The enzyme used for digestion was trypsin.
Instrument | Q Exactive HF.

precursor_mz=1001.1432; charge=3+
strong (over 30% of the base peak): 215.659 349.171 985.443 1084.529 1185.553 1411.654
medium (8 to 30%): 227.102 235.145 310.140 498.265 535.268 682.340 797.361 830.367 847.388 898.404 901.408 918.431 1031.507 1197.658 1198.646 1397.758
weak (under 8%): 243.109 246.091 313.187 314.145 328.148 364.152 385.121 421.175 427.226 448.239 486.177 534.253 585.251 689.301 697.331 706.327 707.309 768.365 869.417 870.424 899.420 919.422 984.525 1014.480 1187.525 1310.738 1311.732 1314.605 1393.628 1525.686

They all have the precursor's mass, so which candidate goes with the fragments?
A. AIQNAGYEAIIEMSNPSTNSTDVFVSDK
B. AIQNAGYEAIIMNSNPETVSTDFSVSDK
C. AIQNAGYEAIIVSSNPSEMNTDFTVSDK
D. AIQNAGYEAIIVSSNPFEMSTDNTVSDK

AIQNAGYEAIIMNSNPETVSTDFSVSDK, candidate B. Series b and y, matched ions: 8 for A, 19 for B, 8 for C and 8 for D.

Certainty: almost certain
Matched peaks:
| m/z | ion |
|---|---|
| 227.102 | internal PE |
| 243.109 | internal QN |
| 246.091 | internal MN |
| 310.140 | internal PET-18 |
| 313.187 | b3 |
| 314.145 | internal QNA |
| 328.148 | internal PET |
| 349.171 | y3 |
| 427.226 | b4 |
| 448.239 | y4 |
| 498.265 | b5 |
| 534.253 | y10-17^2 |
| 535.268 | y5 |
| 682.340 | y6 |
| 697.331 | y13-18^2 |
| 706.327 | y13^2 |
| 797.361 | y7 |
| 830.367 | b8-17 |
| 847.388 | b8 |
| 898.404 | y8 |
| 901.408 | b9-17 |
| 918.431 | b9 |
| 985.443 | y9 |
| 1014.480 | b10-17 |
| 1031.507 | b10 |
| 1084.529 | y10 |
| 1185.553 | y11 |
| 1314.605 | y12 |
| 1393.628 | y13-18 |
| 1411.654 | y13 |
| 1525.686 | y14 |